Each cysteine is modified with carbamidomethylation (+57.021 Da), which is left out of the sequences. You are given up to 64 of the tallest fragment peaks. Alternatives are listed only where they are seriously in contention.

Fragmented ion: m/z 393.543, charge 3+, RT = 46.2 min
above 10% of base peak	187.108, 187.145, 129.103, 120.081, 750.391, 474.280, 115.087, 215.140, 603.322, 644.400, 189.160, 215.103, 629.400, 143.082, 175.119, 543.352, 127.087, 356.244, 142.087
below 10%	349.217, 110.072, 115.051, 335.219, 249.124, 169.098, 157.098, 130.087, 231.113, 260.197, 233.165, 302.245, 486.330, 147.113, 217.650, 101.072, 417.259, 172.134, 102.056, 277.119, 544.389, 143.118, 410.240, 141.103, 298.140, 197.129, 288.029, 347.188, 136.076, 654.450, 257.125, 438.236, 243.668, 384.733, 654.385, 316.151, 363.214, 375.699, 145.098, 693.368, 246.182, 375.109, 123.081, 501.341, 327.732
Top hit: DVTLFEGK[GG]R
Estimated confidence: high
Competing matches: -
Backbone bonds with an ion: 7 of 8
Protein: Queuosine 5'-phosphate N-glycosylase/hydrolase (QNG1, Q5T6V5)
Organism: Homo sapiens
Matched peaks: immonium E = 102.056; immonium F = 120.081; y1 = 175.119; a2 = 187.108; b2 = 215.103; b3-18 = 298.140; b3 = 316.151; y5^2 = 375.699; y2 = 417.259; y3 = 474.280; y4 = 603.322; y5 = 750.391

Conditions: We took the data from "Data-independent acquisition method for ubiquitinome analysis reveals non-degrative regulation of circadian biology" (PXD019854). Sampled organism(s): Homo sapiens. Protein cleavage by trypsin. Acquisition details: instrument Q Exactive, fragmentation HCD.